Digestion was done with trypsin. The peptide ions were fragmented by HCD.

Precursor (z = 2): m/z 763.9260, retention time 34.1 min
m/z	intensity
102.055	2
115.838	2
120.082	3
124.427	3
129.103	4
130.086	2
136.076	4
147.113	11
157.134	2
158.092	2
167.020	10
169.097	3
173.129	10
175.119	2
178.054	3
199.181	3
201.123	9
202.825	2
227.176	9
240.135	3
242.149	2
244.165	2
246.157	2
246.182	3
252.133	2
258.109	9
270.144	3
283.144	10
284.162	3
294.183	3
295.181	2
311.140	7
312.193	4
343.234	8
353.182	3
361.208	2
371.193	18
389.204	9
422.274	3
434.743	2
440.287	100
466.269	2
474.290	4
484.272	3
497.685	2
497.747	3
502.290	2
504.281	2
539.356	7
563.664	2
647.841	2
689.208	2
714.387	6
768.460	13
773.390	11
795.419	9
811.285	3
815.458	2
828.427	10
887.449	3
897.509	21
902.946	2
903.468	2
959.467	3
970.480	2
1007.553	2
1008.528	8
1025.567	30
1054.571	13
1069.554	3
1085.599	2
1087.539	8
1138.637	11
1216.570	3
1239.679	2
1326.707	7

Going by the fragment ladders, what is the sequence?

Precursor m/z = 763.9260, charge = 2+, neutral mass = 1525.837 Da.

For the y series, read from the C-terminus and start from water plus a proton (19.018):
y1 147.113: +128.095 = K
y2 246.182: +99.069 = V
y3 343.234: +97.052 = P
y4 440.287: +97.053 = P
y5 539.356: +99.069 = V
y7 768.460: +229.104 = tentatively Q + T, order unknown
y8 897.509: +129.049 = E
y9 1025.567: +128.058 = Q
y10 1138.637: +113.070 = L/I
y11 1239.679: +101.042 = T
y12 1326.707: +87.028 = S
Subtract the last y ion from the whole peptide (MH+): 200.14 = a gap (residues unknown)

b ions, from the N-terminus, starting at a proton (1.007):
b2 201.123: +200.116 = tentatively L/I + S, or T + V, order unknown
b4 389.204: +188.081 = tentatively G + M, or S + T, order unknown
b5 502.290: +113.086 = L/I

From these steps alone: <gap 200.116>STLQE<gap 229.104>VPPVK. Mass does not tell L from I, so L stands for either.

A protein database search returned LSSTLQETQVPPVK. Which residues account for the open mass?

200.116: LS, 200.116 by calculation
229.104: TQ, 229.106 by calculation
Calculated mass 1525.835 Da; observed 1525.837 Da.

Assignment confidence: 99%
Annotation:
102.055,imm(E)
129.103,y1-H2O
130.086,y1-NH3
147.113,y1
173.129,a2
201.123,b2
242.149,internal LQ
246.182,y2
258.109,internal QE
270.144,b3-H2O
294.183,internal VPP
343.234,y3
361.208,a4
371.193,b4-H2O
389.204,b4
422.274,y4-H2O
440.287,y4
474.290,a5
484.272,b5-H2O
502.290,b5
504.281,y9-H2O(2+)
539.356,y5
768.460,y7
897.509,y8
970.480,b9-H2O
1007.553,y9-H2O
1008.528,y9-NH3
1025.567,y9
1069.554,b10-H2O
1138.637,y10
1239.679,y11
1326.707,y12